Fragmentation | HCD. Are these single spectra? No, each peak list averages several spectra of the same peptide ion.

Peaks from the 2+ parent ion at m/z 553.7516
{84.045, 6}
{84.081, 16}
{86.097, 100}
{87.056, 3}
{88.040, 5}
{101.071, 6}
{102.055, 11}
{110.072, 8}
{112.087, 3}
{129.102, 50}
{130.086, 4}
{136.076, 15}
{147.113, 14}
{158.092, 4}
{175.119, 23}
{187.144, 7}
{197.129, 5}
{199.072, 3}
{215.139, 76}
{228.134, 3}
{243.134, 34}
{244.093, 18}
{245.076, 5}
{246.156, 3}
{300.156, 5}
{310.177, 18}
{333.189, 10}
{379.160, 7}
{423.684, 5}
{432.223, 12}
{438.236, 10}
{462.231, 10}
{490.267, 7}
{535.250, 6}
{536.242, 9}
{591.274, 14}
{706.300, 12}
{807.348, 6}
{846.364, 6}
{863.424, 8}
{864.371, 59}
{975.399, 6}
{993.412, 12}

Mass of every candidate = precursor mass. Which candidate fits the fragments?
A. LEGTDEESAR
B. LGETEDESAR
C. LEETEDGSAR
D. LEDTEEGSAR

Option A: LEGTDEESAR. Count of matched b and y ions: 11 for A, 8 for B, 6 for C and 6 for D.

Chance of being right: 0.99
Peak labels:
84.045: imm. E-H2O
86.097: imm. L/I
88.040: imm. D
102.055: imm. E
112.087: imm. R-NH3
158.092: y(1)-NH3
175.119: y(1)
215.139: a(2)
243.134: b(2)
245.076: int(DE)
246.156: y(2)
300.156: b(3)
333.189: y(3)
423.684: y(8)-H2O(2+)
462.231: y(4)
591.274: y(5)
706.300: y(6)
807.348: y(7)
846.364: y(8)-H2O
864.371: y(8)
975.399: y(9)-H2O
993.412: y(9)